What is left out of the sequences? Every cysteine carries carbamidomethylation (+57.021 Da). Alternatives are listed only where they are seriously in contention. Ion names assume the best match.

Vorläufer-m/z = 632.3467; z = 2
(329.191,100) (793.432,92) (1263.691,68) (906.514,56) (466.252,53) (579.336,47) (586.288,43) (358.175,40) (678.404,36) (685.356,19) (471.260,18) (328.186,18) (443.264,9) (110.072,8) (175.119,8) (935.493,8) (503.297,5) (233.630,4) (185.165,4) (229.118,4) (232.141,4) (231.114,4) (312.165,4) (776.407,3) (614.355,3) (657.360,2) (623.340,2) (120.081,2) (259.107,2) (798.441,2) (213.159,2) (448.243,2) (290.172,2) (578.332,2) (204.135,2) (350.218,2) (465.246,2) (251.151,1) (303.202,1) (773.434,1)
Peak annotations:
175.119 y1 +R
232.141 y2 +G
329.191 y3 +P
466.252 y4 +H
579.336 y5 +L
290.172 y5++
678.404 y6 +V
793.432 y7 +D
906.514 y8 +I
503.297 y9++ +V
259.107 b2 +[Gln->pyro-Glu]-QF
358.175 b3 +V
471.260 b4 +I
586.288 b5 +D
685.356 b6 +V
798.441 b7 +L
935.493 b8 +H
312.165 y3-NH3
448.243 y4-H2O
776.407 y7-NH3
231.114 a2
443.264 a4
657.360 a6
623.340 precursor-H2O++
1263.691 precursor
185.165 int(VI-CO)
213.159 int(VI)
229.118 int(ID)
251.151 int(LH)
328.186 int(VID)
350.218 int(VLH)
465.246 int(DVLH)
110.072 Imm-H
120.081 Imm-F
Top hit: [Gln->pyro-Glu]-QFVIDVLHPGR
Match confidence: very high
Modifications: cyclisation to pyroglutamate on the N-terminus
Formula: C59H90N16O15
Calculated monoisotopic mass: 1262.6772 Da
Precursor error: +1.3 ppm
Intensity explained: 98%
Bonds covered: 9 of 10
Residues the ladder does not order: Q1-F2

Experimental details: Species sampled: Arabidopsis thaliana. Proximity labeling (TurboID) was used to identify proteins near the glutaredoxin-like protein ROXY9/CEPD in Arabidopsis roots, to understand how CEPDs activate nitrogen starvation response genes through TGA1/TGA4 transcription factors. Roots from UBQ10:HA2-TurboID-ROXY9 lines (cepd quadruple mutant background) and a UBQ10:HA2-TurboID control line, grown under full-nutrition or full-to-low nitrogen transfer regimes, were biotin-labeled in 4 independent experiments. Roots labeled with 150 µM biotin for 1 h; streptavidin bead enrichment of biotinylated proteins, SDS-PAGE in-gel trypsin digest, C18 StageTip cleanup; nanoLC-MS/MS on Q Exactive HF, DDA top10 HCD. Sample conditions: strain: Col-0; material: root; treatment: biotin 150 µM, 1 h; extract: streptavidin pull-down of biotinylated proteins. Digest: trypsin. Measured on Q Exactive HF. Charge deconvolution was applied to those fragments whose charge was readable.